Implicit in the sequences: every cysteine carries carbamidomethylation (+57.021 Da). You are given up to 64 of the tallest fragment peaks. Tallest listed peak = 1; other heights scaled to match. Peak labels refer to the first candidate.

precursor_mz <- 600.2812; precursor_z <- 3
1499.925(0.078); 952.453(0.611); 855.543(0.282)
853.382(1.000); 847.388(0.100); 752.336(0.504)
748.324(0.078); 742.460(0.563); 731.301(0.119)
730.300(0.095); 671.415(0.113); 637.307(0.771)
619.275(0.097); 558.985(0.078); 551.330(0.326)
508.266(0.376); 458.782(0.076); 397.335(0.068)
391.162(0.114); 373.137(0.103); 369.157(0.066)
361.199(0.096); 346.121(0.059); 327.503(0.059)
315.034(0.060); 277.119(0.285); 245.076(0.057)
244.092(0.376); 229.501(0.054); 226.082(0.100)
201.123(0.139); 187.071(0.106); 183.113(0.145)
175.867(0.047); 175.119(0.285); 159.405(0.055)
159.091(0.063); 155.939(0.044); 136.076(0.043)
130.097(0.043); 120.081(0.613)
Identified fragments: 175.119 y1 +R, 361.199 y2 +W, 508.266 y3 +F, 637.307 y4 +E, 752.336 y5 +D, 853.382 y6 +T, 952.453 y7 +V, 619.275 b5, 748.324 b6 +E, 847.388 b7 +V, 730.300 b6-H2O, 731.301 b6-NH3, 201.123 a2, 226.082 internal EN-H2O, 244.092 internal EN, 245.076 internal DE, 277.119 internal FE, 373.137 internal ENE, 391.162 internal FEN, 120.081 imm F, 159.091 imm W
Interpretation: EVFENEVVTDEFWR, 98%
PTMs: none
Formula: C82H115N19O27
Theoretical neutral mass: 1797.8210 Da
Precursor mass error: +0.4 ppm
Cleavages seen: 9 of 13
From protein: Vitamin K-dependent protein Z (PROZ, P22891)
Protein's organism: Homo sapiens
Order taken from the database: E1-N5

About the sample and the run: Source species: Homo sapiens. Protease: trypsin. Peptides were fragmented with HCD.